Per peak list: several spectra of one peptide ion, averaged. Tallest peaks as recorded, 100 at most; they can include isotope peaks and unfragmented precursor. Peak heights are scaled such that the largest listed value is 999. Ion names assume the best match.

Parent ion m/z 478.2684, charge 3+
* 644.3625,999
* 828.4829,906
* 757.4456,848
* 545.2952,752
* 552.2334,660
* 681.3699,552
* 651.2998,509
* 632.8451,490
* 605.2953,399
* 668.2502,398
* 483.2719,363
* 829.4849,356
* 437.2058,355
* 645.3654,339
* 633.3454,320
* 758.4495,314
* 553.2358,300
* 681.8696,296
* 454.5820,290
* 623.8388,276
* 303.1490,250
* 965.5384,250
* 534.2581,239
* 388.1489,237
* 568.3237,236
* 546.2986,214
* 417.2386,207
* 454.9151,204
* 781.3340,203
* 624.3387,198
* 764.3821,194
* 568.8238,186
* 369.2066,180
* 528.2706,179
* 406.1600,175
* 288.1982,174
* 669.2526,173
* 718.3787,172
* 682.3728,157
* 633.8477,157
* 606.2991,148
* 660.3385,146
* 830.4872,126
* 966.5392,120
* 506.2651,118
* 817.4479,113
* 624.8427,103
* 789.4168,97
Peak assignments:
* 288.1982 = y2
* 417.2386 = y3
* 545.2952 = y4
* 644.3625 = y5
* 757.4456 = y6
* 828.4829 = y7
* 965.5384 = y8
* 483.2719 = y8²⁺
* 568.3237 = y10²⁺
* 632.8451 = y11²⁺
* 681.3699 = y12²⁺
* 454.5820 = y12³⁺
* 605.2953 = b6
* 303.1490 = b6²⁺
* 789.4168 = b8
* 528.2706 = y4-NH3
* 623.8388 = y11-H2O²⁺
* 437.2058 = internal EGLH
* 534.2581 = internal PEGLH
* 454.9151 = y12³⁺ 13C
* 546.2986 = y4 13C
* 568.8238 = y10²⁺ 13C
* 606.2991 = b6 13C
* 624.3387 = y11-H2O²⁺ 13C
* 624.8427 = y11-H2O²⁺ 13C2
* 633.3454 = y11²⁺ 13C
* 633.8477 = y11²⁺ 13C2
* 645.3654 = y5 13C
* 681.8696 = y12²⁺ 13C
* 682.3728 = y12²⁺ 13C2
* 758.4495 = y6 13C
* 829.4849 = y7 13C
* 830.4872 = y7 13C2
* 966.5392 = y8 13C
Putative peptide: APEGLHALVQELR
Est. probability: 99%
Backbone bonds with an ion: 10 of 12

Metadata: The sample originates from Zea mays. Fragmentation = CID.